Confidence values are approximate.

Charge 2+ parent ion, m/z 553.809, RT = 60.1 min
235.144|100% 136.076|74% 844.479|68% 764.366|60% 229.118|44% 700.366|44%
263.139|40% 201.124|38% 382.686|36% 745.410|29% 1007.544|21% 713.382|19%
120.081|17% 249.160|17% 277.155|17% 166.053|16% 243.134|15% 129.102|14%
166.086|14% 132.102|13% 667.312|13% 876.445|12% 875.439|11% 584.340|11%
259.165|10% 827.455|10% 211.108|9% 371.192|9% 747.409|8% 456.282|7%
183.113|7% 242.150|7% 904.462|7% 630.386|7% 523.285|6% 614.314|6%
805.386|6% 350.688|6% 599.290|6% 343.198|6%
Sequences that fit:
1. VYVDKLQEL - secure
Monoisotopic mass: 1105.6019 Da | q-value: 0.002 | Species: Homo sapiens
Marked peaks: 132.102 y1, 136.076 immonium Y, 235.144 a2, 242.150 internal-LQ, 243.134 y2-H2O, 263.139 b2, 343.198 internal-VDK, 371.192 y3-H2O, 456.282 internal-VDKL, 630.386 y5, 745.410 y6, 827.455 y7-NH3, 844.479 y7, 1007.544 y8

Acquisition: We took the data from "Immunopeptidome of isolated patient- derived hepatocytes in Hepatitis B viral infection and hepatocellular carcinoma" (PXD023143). Derived from Homo sapiens. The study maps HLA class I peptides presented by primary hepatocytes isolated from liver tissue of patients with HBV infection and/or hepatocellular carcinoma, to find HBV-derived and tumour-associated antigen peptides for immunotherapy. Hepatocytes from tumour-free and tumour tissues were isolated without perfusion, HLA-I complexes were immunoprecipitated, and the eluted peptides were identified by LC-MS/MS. Recorded for this sample: extract: HLA-I bound peptides (immunoprecipitation). Data were acquired on peptides that had not been treated with a protease. Instrument: Orbitrap Fusion Lumos; fragmentation: HCD.